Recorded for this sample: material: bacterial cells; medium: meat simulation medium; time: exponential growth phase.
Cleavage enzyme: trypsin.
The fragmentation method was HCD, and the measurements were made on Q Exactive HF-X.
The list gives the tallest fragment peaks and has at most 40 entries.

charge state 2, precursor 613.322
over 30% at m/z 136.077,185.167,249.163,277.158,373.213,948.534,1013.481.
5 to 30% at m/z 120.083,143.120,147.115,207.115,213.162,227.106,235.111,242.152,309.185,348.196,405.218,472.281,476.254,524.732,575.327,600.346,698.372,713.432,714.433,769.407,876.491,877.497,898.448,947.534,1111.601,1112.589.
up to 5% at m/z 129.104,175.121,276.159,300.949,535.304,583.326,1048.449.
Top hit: LVDEAYNFVR
P(correct): 99%
Modified residues: none | Chemical formula: C56H84N14O17 | Monoisotopic mass: 1224.6139 Da | Intensity explained: 28% | Bond coverage: 6 of 9 | Observed mass: 1224.629 Da
Peak annotations:
imm(F): 120.083
imm(Y): 136.077
y1: 175.121
a2: 185.167
b2: 213.162
y4: 535.304
y5: 698.372
y6: 769.407
y7: 898.448
y8: 1013.481
Probably co-isolated: LYAYLQVPEK/2 at m/z 612.35, with y1 147.115, y2 276.159, b2 277.158, b3 348.196, y3 373.213, y4 472.281, y5 600.346, y6 713.432, y7 876.491, y8 947.534, b8 948.534